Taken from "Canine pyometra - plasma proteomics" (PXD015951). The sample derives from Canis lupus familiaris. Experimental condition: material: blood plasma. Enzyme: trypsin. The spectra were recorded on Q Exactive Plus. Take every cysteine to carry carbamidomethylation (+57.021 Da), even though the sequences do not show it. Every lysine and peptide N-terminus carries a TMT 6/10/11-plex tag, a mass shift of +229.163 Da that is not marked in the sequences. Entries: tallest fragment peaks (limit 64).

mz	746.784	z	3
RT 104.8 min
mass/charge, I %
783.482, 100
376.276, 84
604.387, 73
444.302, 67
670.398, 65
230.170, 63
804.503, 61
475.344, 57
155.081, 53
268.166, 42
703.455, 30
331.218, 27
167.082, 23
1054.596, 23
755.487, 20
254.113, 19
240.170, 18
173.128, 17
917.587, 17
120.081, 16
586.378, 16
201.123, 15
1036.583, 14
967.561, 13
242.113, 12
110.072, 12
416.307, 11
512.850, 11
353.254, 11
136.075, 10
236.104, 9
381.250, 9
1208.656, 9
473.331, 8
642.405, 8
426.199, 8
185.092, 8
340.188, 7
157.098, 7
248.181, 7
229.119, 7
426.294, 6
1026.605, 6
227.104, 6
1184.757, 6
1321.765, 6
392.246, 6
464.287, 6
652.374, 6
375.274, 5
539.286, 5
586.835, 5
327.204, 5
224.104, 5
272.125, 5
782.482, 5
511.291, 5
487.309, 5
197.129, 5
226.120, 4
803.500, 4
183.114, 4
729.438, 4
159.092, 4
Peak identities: 376.28 (y1), 475.34 (y2), 604.39 (y3), 703.46 (y4), 804.50 (y5), 917.59 (y6), 331.22 (b1), 444.30 (b2), 670.40 (b4), 783.48 (b5), 967.56 (b7), 1054.60 (b8), 1321.77 (b11), 586.38 (y3-H2O), 426.29 (b2-H2O), 1036.58 (b8-H2O), 416.31 (a2), 642.41 (a4), 755.49 (a5), 1026.61 (a8), 155.08 (internal PG), 157.10 (internal PS-CO), 167.08 (internal PS-H2O), 173.13 (internal TV-CO), 183.11 (internal TV-H2O), 185.09 (internal PS), 201.12 (internal TV), 224.10 (internal SPG-H2O), 227.10 (internal PE), 229.12 (internal VE), 242.11 (internal SPG), 254.11 (internal PSS-H2O), 268.17 (internal PGL), 272.13 (internal PSS), 340.19 (internal IPE), 381.25 (internal PGLI), 426.20 (internal PSSPG), 539.29 (internal PSSPGL), 230.17 (cleaved tag)
Proposed peptide: TIPELPSSPGLITVEVK
Confidence in the match: 99%
Runners-up: none
Elemental formula: C97[13C]8H178N20[15N]2O30
Monoisotopic mass: 2237.3288 Da
Neutral mass: 2237.330 Da
Cleavage: one end was not made by the enzyme
Order not shown by the fragments: P3-E4, P6-S7, P9-L11